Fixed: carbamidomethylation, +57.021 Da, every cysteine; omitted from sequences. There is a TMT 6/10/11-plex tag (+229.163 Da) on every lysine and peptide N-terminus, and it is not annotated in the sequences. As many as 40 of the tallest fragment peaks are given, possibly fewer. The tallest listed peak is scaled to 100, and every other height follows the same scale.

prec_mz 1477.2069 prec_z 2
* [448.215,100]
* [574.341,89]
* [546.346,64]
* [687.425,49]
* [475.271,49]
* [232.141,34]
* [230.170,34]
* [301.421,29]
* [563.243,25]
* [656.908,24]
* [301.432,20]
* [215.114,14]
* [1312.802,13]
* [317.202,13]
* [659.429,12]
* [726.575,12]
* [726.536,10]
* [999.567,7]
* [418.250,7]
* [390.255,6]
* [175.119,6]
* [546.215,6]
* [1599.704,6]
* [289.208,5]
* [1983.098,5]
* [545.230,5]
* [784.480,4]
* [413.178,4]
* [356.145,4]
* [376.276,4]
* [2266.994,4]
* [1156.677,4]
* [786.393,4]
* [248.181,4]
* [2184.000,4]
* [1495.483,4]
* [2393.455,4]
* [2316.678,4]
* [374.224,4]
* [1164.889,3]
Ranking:
1. STGVLPTNPEESWQVYSSAQDSEGR (confident)
Modified residues: only the fixed ones | Elemental formula: C123[13C]4H194N33[15N]O47 | Calculated mass: 2952.3940 Da | Mass error: +1.8 ppm | Share of listed intensity explained: 78% | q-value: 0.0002 | Taxon: Mus musculus
What each peak is: {"175.119": "y1 +R", "232.141": "y2 +G", "448.215": "y4 +SE", "563.243": "y5 +D", "1599.704": "y14", "2266.994": "y20", "317.202": "b1 +S", "418.250": "b2 +T", "475.271": "b3 +G", "574.341": "b4 +V", "687.425": "b5 +L", "784.480": "b6 +P", "999.567": "b8 +TN", "215.114": "y2-NH3", "545.230": "y5-H2O", "546.215": "y5-NH3", "289.208": "a1", "390.255": "a2", "546.346": "a4", "659.429": "a5", "356.145": "PEE internal", "230.170": "cleaved tag"}

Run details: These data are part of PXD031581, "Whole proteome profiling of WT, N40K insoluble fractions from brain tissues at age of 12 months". This one is from Mus musculus. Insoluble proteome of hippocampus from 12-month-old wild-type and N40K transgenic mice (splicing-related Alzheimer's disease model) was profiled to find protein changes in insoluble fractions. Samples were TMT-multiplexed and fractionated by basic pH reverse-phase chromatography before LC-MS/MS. Experimental condition: run type: fraction series; material: hippocampus; time: 12 months of age; extract: RIPA-insoluble fraction (8 M urea, 2% SDS); tmt mix: wild type and N40K transgenic; fraction: 36. Proteins were proteolysed with trypsin. Instrument: Q Exactive HF; fragmentation: HCD.